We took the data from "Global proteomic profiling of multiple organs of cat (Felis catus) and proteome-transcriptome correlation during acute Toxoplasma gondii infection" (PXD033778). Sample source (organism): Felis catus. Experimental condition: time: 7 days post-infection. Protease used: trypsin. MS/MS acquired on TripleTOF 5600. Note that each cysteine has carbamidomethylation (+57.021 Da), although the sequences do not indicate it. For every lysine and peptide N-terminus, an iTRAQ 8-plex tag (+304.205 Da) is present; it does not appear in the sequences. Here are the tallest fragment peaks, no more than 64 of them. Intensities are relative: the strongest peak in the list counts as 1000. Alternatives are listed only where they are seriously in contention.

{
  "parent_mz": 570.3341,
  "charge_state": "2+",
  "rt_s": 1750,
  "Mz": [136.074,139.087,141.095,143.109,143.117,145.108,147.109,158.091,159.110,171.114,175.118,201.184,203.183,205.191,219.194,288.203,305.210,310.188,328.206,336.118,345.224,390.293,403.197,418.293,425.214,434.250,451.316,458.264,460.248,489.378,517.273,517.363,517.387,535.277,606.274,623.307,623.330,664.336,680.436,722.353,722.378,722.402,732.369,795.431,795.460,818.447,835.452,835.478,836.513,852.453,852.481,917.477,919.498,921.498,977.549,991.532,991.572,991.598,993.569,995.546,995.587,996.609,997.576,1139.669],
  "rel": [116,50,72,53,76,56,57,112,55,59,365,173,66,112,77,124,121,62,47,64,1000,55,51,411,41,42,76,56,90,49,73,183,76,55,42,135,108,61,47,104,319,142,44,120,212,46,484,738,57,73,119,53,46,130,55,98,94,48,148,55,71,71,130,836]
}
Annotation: immonium Y (136.074); y1-NH3+ (158.091); y1+ (175.118); y2+ (288.203); whole tag (305.210); int. YDG (336.118); y3+ (345.224); b1+ (418.293); y4+ (460.248); a2+ (489.378); b2+ (517.363); y5+ (623.307); b3+ (680.436); y6+ (722.378); b4+ (795.460); b5+ (852.481); precursor+ (1139.669)
Sequence: LVYDGIR
Reliability: 0.99
Calculated mass: 1138.6653 Da | Bonds covered: 6 of 6 | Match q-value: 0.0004 | From protein: Catenin alpha 1 (CTNNA1, A0ABI7ZCV9) | Protein's organism: Felis catus | Precursor neutral mass: 1138.654 Da | Order taken from the database: none